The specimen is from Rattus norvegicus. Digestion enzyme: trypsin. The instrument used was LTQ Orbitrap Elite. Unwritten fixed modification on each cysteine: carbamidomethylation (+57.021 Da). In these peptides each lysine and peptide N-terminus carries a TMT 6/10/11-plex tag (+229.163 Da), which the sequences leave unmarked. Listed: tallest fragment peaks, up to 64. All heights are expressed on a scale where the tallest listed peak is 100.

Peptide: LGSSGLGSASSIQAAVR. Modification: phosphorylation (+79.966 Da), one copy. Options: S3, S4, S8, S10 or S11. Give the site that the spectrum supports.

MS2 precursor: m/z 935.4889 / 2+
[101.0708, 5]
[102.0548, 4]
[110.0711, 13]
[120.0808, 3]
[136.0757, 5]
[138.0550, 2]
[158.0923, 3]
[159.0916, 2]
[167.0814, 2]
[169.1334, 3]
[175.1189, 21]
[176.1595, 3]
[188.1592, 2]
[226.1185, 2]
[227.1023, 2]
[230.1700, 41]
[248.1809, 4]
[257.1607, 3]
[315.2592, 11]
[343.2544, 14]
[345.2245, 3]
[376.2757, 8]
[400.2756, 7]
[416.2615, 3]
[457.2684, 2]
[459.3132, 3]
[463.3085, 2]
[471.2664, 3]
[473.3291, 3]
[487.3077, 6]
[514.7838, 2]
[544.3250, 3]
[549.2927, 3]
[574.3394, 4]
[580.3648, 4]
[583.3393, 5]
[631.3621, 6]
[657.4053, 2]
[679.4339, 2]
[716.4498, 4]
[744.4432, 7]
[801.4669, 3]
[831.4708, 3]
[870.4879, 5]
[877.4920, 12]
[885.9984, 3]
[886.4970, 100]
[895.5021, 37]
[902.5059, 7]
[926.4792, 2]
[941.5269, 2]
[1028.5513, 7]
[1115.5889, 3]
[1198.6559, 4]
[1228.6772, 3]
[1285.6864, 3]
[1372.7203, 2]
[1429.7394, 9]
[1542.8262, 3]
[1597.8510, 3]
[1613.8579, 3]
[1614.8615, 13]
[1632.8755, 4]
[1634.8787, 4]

LGSSGLGS[+79.9663]ASSIQAAVR, modified at S8. y8 at 831.4708 and y9 at 902.5059 can be explained by S8 but not by S10. S8 accounts for y8 at 831.4708 and y9 at 902.5059, which S11 cannot do. Looking at b4 at 574.3394, b5 at 631.3621 and b7 at 801.4669, the match is with S8, not with S4.

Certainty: 99%
Peak assignments:
imm. Q: 101.0708
y1-NH3: 158.0923
y1: 175.1189
tag ion: 230.1700
y2-NH3: 257.1607
a1: 315.2592
b1: 343.2544
y3: 345.2245
b2: 400.2756
y4: 416.2615
a3: 459.3132
b3: 487.3077
y5: 544.3250
b4: 574.3394
b5: 631.3621
y6: 657.4053
a6: 716.4498
b6: 744.4432
b7: 801.4669
y8: 831.4708
b8-H3PO4: 870.4879
prec-H3PO4 2+: 886.4970
y9: 902.5059
prec-H2O 2+: 926.4792
b9-H3PO4: 941.5269
b10-H3PO4: 1028.5513
b11-H3PO4: 1115.5889
y13-H3PO4: 1198.6559
b12-H3PO4: 1228.6772
y14-H3PO4: 1285.6864
y15-H3PO4: 1372.7203
y16-H3PO4: 1429.7394